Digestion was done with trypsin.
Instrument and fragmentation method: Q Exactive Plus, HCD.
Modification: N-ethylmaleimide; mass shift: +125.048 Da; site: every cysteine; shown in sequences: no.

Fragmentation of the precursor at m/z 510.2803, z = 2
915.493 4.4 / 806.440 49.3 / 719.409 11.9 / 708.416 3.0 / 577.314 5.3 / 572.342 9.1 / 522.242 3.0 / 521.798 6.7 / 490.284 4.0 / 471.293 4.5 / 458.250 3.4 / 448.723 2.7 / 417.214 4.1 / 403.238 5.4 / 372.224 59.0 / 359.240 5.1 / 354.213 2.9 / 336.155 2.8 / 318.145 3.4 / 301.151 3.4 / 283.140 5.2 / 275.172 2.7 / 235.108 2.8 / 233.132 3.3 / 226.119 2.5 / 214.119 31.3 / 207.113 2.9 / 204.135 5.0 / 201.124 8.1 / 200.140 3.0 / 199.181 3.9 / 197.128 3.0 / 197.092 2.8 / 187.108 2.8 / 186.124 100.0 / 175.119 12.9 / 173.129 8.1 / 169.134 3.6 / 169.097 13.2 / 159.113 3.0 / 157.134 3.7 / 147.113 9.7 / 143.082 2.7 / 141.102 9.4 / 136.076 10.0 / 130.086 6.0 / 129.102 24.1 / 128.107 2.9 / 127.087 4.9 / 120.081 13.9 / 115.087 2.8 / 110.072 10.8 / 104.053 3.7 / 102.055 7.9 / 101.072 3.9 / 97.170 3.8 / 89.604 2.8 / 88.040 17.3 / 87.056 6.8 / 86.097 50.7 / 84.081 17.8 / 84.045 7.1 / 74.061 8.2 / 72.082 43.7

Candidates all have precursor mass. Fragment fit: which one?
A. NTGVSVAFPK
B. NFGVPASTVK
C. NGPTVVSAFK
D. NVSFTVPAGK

The answer is NVSFTVPAGK, option D.

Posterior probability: 0.99
Fragment matches: 72.082 immonium V; 74.061 immonium T; 84.081 immonium K-NH3; 87.056 a1; 120.081 immonium F; 129.102 y1-H2O; 130.086 y1-NH3; 141.102 int. PA-CO; 147.113 y1; 169.097 int. PA; 169.134 int. VP-CO; 173.129 int. TV-CO; 186.124 a2; 187.108 y2-NH3; 197.092 b2-NH3; 197.128 int. VP; 201.124 int. TV; 204.135 y2; 207.113 int. SF-CO; 214.119 b2; 226.119 int. PAG; 235.108 int. SF; 275.172 y3; 283.140 b3-H2O; 301.151 b3; 318.145 int. SFT-H2O; 336.155 int. SFT; 354.213 y4-H2O; 372.224 y4; 471.293 y5; 572.342 y6; 719.409 y7; 806.440 y8